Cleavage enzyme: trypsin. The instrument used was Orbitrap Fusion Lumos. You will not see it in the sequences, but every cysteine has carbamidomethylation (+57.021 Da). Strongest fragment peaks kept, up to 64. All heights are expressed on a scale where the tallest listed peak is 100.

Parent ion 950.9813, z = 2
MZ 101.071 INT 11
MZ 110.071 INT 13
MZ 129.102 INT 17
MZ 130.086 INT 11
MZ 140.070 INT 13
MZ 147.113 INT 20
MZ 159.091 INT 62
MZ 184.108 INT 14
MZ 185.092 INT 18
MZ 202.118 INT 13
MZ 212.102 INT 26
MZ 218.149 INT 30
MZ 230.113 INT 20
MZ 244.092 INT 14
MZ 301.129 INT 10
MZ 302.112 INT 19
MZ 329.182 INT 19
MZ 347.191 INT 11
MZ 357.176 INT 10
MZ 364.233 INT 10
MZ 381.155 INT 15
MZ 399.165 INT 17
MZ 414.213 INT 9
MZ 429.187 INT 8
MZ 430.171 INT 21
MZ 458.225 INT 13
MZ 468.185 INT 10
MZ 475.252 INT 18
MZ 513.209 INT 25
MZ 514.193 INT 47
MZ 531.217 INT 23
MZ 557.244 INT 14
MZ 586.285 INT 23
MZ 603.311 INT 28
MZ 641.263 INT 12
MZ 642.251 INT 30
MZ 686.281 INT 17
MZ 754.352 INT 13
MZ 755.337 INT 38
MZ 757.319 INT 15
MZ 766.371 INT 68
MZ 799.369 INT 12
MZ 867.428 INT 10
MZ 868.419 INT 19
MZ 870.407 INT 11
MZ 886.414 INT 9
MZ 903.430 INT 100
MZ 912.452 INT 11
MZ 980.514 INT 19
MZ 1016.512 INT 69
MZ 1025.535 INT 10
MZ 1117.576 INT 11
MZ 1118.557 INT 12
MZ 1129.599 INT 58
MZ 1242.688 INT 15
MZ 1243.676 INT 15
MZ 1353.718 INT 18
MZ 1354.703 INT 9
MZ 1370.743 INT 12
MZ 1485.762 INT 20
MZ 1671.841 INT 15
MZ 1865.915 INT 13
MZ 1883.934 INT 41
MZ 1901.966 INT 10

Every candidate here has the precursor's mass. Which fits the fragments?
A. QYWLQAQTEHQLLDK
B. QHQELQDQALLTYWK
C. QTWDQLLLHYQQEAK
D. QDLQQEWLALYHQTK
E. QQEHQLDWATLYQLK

It is C, QTWDQLLLHYQQEAK. Series b and y, matched ions: 1 for A, 1 for B, 15 for C, 3 for D and 1 for E.

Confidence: 99%
Fragment matches: 101.071: a1, 110.071: imm. H, 129.102: y1-H2O, 130.086: y1-NH3, 147.113: y1, 159.091: imm. W, 202.118: a2, 212.102: b2-H2O, 218.149: y2, 230.113: b2, 244.092: int(DQ), 301.129: int(HY), 302.112: int(WD), 329.182: y3-H2O, 347.191: y3, 357.176: int(DQL), 364.233: int(LLH), 399.165: b3-NH3, 414.213: int(LHY), 429.187: int(HYQ), 430.171: int(WDQ), 458.225: y4-NH3, 475.252: y4, 513.209: b4-H2O, 514.193: b4-NH3, 531.217: b4, 557.244: int(HYQQ), 586.285: y5-NH3, 603.311: y5, 641.263: b5-H2O, 642.251: b5-NH3, 754.352: b6-H2O, 755.337: b6-NH3, 766.371: y6, 867.428: b7-H2O, 868.419: b7-NH3, 886.414: y7-NH3, 903.430: y7, 980.514: b8-H2O, 1016.512: y8, 1117.576: b9-H2O, 1118.557: b9-NH3, 1129.599: y9, 1242.688: y10, 1353.718: y11-NH3, 1370.743: y11, 1485.762: y12, 1671.841: y13